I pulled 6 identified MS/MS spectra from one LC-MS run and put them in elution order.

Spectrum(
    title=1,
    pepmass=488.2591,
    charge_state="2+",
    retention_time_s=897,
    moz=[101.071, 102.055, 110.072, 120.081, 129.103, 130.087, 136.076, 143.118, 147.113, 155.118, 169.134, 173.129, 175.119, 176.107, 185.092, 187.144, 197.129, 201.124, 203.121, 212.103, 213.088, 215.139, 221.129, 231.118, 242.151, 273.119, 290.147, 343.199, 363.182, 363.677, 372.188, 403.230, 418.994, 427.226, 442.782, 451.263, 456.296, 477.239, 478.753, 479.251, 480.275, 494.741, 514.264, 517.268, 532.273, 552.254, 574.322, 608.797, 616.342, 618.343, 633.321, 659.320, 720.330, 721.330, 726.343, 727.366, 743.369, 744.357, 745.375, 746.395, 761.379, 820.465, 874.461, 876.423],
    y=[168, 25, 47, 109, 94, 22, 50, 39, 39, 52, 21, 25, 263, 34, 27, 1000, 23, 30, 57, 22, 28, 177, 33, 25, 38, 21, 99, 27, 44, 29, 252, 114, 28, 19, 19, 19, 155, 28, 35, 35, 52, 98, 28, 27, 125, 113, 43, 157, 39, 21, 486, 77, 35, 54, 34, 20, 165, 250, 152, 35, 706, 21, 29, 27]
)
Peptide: TLQTEIDR
Match probability: 0.99
Not ruled out: none
Backbone bonds with an ion: 7 of 7; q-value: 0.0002; Protein's organism: Vibrio cholerae
Fragment annotation:
187.14: a2
761.38: y6
633.32: y5
175.12: y1
372.19: y6-H2O++
744.36: y6-NH3
215.14: b2
101.07: Q immonium
743.37: y6-H2O
532.27: y4
403.23: y3
290.15: y2
242.15: internal LQ
479.25: p-H2O++
874.46: y7
514.26: y4-H2O
343.20: b3
102.06: E immonium
197.13: b2-H2O
273.12: y2-NH3

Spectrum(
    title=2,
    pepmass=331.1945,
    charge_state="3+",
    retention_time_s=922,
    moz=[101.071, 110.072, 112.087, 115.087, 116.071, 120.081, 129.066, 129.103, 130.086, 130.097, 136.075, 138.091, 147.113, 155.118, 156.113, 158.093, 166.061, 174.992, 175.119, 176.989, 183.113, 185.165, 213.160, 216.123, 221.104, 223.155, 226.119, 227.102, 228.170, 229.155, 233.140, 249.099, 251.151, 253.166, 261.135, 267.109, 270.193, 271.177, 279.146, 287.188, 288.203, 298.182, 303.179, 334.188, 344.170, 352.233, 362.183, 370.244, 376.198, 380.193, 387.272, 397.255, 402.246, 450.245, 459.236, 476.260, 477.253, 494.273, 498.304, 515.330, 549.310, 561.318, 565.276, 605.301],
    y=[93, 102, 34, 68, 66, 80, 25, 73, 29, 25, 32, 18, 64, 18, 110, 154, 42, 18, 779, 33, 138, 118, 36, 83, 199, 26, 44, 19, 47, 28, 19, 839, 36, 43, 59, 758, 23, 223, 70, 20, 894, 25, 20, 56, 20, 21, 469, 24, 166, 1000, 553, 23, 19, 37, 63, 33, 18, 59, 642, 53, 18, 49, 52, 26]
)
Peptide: EHLPQVIR
Match probability: 0.99
Not ruled out: none
Backbone bonds with an ion: 6 of 7; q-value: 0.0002; Protein's organism: Vibrio cholerae
Fragment annotation:
380.19: b3
288.20: y2
249.10: b2-H2O
175.12: y1
267.11: b2
498.30: y4-NH3
387.27: y3
362.18: b3-H2O
271.18: y2-NH3
158.09: y1-NH3
185.17: internal VI-CO
110.07: H immonium
101.07: Q immonium
459.24: b4-H2O
515.33: y4
226.12: internal PQ
213.16: internal VI
251.15: internal HL
112.09: R-NH3 immonium
476.26: internal HLPQ
605.30: b5
223.16: internal HL-CO
298.18: y5-NH3++
370.24: y3-NH3
270.19: y2-H2O

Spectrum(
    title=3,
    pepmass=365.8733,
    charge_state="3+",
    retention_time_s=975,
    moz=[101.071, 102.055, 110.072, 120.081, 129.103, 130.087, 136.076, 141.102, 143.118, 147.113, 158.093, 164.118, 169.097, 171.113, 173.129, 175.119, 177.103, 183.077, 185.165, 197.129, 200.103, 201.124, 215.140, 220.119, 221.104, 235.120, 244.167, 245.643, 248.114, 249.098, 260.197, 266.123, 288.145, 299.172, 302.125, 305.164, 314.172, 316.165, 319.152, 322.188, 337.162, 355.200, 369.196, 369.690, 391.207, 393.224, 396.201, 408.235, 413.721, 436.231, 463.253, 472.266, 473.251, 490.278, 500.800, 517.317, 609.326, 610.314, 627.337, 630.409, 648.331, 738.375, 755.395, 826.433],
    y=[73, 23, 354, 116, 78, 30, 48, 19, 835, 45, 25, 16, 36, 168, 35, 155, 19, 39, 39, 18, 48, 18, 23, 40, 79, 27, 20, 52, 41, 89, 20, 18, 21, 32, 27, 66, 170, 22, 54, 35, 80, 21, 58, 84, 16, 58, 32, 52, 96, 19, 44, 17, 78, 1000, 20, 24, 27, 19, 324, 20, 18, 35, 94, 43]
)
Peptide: GLVAQHPAFR
Match probability: 0.99
Not ruled out: none
Backbone bonds with an ion: 8 of 9; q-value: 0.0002; Protein's organism: Vibrio cholerae
Fragment annotation:
490.28: y4
143.12: a2
110.07: H immonium
627.34: y5
314.17: y5++
171.11: b2
175.12: y1
120.08: F immonium
413.72: y7++
755.40: y6
369.69: y6-NH3++
337.16: internal AQH
473.25: y4-NH3
101.07: Q immonium
305.16: y2-NH3
393.22: y3
245.64: y4++
200.10: internal AQ
463.25: y8++
826.43: y7
169.10: internal PA
738.38: y6-NH3
322.19: y2
299.17: internal VAQ
235.12: internal HP
158.09: y1-NH3
316.17: internal PAF
436.23: internal VAQH
610.31: y5-NH3
141.10: internal PA-CO
266.12: internal QH
472.27: y4-H2O

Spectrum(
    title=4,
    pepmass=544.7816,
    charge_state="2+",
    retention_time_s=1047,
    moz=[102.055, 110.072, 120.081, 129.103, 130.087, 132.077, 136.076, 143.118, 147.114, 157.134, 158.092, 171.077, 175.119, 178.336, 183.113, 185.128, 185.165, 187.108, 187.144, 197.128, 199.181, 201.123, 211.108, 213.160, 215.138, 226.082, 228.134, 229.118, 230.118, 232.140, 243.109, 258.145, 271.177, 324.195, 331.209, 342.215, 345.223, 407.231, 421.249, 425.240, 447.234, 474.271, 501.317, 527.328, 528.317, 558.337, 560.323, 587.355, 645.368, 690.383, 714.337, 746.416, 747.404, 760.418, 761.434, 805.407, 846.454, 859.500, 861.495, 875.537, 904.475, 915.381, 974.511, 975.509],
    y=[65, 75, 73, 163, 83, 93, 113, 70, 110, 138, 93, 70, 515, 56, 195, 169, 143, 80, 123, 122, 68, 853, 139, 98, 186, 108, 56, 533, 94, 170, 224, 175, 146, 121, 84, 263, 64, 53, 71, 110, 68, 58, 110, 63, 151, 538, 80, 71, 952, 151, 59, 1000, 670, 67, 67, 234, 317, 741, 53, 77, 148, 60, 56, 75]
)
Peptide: NQVC(+57.02)LEIGR
Match probability: 0.90
Not ruled out: none
Backbone bonds with an ion: 7 of 8; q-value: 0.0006; Protein's organism: Vibrio cholerae
Fragment annotation:
175.12: y1
846.45: y7
243.11: b2
232.14: y2
226.08: b2-NH3
158.09: y1-NH3
587.36: y5
102.06: E immonium
345.22: y3
474.27: y4
974.51: y8
Likely interfering peptide: LAVDSEVTVR, charge 2, m/z 544.80; its peaks: b2 185.13, y6 690.38, y7 805.41, y8 904.48, y9 975.51

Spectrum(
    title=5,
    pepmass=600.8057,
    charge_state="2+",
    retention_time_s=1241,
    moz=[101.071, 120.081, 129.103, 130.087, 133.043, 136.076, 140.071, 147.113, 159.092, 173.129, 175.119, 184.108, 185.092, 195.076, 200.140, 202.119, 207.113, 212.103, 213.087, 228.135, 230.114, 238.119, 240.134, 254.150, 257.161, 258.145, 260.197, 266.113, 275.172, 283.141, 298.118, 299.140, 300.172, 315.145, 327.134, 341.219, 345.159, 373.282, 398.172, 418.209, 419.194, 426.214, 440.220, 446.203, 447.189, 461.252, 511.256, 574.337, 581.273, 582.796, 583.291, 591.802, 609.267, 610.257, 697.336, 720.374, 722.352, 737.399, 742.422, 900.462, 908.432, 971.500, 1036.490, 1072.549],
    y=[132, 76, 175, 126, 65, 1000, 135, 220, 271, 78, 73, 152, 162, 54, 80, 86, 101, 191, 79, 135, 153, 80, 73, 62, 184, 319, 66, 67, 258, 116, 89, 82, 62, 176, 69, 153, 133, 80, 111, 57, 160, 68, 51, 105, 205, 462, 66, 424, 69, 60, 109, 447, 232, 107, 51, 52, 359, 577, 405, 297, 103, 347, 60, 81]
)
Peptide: QTAYYLWQK
Match probability: 0.99
Not ruled out: none
Backbone bonds with an ion: 8 of 8; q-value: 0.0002; Protein's organism: Vibrio cholerae
Fragment annotation:
136.08: Y immonium
737.40: y5
461.25: y3
591.80: p-H2O++
574.34: y4
722.35: b6-H2O
971.50: y7
258.15: y2-NH3
900.46: y6
159.09: W immonium
275.17: y2
609.27: b5-H2O
147.11: y1
447.19: b4-NH3
212.10: b2-H2O
257.16: y2-H2O
315.15: internal WQ
129.10: y1-H2O
230.11: b2
101.07: a1
130.09: y1-NH3
283.14: b3-H2O
398.17: internal AYY
610.26: b5-NH3
446.20: b4-H2O
908.43: b7-H2O
202.12: a2
299.14: internal YY-CO
1072.55: y8
213.09: b2-NH3
327.13: internal YY
511.26: internal AYYL
300.17: internal LW
1036.49: b8-H2O
720.37: y5-NH3
440.22: internal YYL

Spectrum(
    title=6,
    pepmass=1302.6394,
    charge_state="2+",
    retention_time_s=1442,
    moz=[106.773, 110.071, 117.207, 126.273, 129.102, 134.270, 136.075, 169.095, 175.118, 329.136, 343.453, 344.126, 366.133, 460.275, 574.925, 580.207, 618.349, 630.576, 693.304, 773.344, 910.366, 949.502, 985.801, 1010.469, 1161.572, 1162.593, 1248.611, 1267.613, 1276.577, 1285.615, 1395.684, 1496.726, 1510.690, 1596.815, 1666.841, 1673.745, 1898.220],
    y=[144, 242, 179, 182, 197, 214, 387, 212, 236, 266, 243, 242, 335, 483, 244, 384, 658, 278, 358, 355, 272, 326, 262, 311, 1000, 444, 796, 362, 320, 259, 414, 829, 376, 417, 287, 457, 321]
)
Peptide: VSDYMTLQAVTFSPDMSLSAALEK
Match probability: 0.90
Not ruled out: none
Backbone bonds with an ion: 8 of 23; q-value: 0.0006; Protein's organism: Vibrio cholerae
Fragment annotation:
1161.57: y11
1496.73: y14
1248.61: y12
618.35: y6
460.28: y4
1395.68: y13
136.08: Y immonium
949.50: y9
1666.84: y16
344.13: internal PDM
169.10: b2-H2O
129.10: y1-H2O

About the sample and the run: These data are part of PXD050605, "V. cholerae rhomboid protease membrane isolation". The analysed material came from Vibrio cholerae O1 biovar El Tor str. N16961. The protease used was trypsin. Spectra from Orbitrap Fusion Lumos.